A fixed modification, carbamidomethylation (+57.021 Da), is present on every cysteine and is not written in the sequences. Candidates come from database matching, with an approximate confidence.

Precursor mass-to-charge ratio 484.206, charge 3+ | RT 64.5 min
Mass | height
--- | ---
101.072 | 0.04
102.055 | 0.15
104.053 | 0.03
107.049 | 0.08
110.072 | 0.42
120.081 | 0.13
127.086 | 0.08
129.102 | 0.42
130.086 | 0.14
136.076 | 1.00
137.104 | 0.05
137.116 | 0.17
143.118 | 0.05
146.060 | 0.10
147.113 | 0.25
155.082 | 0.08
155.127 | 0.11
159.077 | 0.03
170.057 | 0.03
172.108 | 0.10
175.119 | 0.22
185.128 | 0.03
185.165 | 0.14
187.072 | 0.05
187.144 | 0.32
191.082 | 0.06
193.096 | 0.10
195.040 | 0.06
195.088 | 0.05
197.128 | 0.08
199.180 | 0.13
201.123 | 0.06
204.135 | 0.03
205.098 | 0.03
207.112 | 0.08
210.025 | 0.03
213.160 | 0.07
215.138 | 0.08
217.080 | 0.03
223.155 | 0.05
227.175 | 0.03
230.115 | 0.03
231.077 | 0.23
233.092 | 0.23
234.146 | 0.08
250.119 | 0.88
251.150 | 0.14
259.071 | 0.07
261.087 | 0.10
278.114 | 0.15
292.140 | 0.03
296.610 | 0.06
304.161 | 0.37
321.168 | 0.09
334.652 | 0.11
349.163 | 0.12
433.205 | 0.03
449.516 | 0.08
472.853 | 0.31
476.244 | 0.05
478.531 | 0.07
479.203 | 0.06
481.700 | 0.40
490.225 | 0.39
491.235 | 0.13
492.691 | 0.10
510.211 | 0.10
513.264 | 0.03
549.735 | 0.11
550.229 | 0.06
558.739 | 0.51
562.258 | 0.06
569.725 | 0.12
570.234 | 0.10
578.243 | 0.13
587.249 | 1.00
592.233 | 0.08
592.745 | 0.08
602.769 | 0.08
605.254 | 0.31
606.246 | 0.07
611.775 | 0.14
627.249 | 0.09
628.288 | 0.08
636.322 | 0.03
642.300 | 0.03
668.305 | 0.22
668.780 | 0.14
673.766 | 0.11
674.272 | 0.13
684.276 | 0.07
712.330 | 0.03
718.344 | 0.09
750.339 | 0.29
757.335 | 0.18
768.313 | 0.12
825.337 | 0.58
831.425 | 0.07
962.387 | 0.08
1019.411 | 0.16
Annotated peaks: y1 +R at 175.119; y2 +E at 304.161; y3 +E at 433.205; y4 +G at 490.225; y5 +D at 605.254; y6 +Y at 768.313; y7 +G at 825.337; y8 +H at 962.387; y8^2 at 481.700; y9 +G at 1019.411; y9^2 at 510.211; y10^2 +P at 558.739; y11^2 +G at 587.249; y12^2 +Y at 668.780; b2 +NY at 278.114; y10-H2O^2 at 549.735; y10-NH3^2 at 550.229; y11-H2O^2 at 578.243; b2-NH3 at 261.087; a2 at 250.119; precursor-NH3^3 at 478.531; internal-GP-CO at 127.086; internal-GP at 155.082; internal-GE-CO at 159.077; internal-GE at 187.072; internal-GH at 195.088; internal-PGH at 292.140; internal-GPGH at 349.163; internal-PGHGYD at 627.249; imm. E at 102.055; imm. H at 110.072; imm. Y at 136.076
Possible peptides:
1. NYGPGHGYDGEER | 99%
PTMs: none
Formula: C61H83N19O23
Calculated monoisotopic mass: 1449.5909 Da
Intensity explained: 53%
Source protein: Protein lifeguard 3 (TMBIM1, Q969X1)
Position in protein: 66-78
Species: Homo sapiens
Order not fixed by the main ion series: none

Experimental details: The sample was prepared from Homo sapiens. Sample details: material: prostate tissue, FFPE radical prostatectomy; extract: whole cell protein extract, FASP digest; method: super-SILAC spike-in, SAX fractionation, Q Exactive. Ion dissociation was performed by HCD.